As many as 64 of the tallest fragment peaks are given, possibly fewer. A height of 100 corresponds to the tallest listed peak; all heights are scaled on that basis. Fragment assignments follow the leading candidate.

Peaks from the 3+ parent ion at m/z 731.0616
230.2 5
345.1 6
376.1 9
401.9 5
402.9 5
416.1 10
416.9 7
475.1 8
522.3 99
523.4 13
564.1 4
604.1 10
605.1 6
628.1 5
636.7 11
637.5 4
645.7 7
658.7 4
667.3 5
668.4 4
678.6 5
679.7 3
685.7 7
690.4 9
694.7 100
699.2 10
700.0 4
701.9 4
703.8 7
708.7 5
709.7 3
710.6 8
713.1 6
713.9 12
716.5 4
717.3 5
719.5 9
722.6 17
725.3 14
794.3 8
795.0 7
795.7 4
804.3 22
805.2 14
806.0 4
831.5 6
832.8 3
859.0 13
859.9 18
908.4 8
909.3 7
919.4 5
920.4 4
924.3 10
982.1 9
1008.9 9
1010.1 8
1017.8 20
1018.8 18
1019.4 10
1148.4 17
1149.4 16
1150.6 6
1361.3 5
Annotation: 345.1 [b(1)], 376.1 [y(1)], 416.1 [b(3)^2+], 475.1 [y(2)], 522.3 [b(5)^2+], 604.1 [y(3)], 636.7 [b(7)^2+], 694.7 [b(8)^2+], 725.3 [p-18^3+], 794.3 [b(10)^2+], 804.3 [y(5)], 805.2 [y(5) M+1], 831.5 [b(3)], 859.0 [b(11)^2+], 908.4 [b(12)^2+], 919.4 [y(6)], 924.3 [y(12)^2+], 1148.4 [y(8)]
Candidates:
1. (+229.16)-DK(+229.16)EPDTQDAEEVK(+229.16), probability 99%
Chemical formula: C85[13C]12H158N19[15N]3O34
Monoisotopic mass: 2190.1624 Da
Explained intensity: 52%
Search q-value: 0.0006
Species: Mus musculus
Precursor neutral mass: 2190.163 Da

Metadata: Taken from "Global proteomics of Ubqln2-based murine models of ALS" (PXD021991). Organisms in this study: Homo sapiens and Mus musculus. Conditions of this sample: material: hippocampus; tmt channels: Ubqln2 knockout and wild type littermates mixed; method: TMT10-plex SPS-MS3, Orbitrap Fusion; fraction: 5. The proteins had been digested by trypsin. Dissociation method: CID. Fragments were measured at unit resolution, so match them within 0.5 m/z.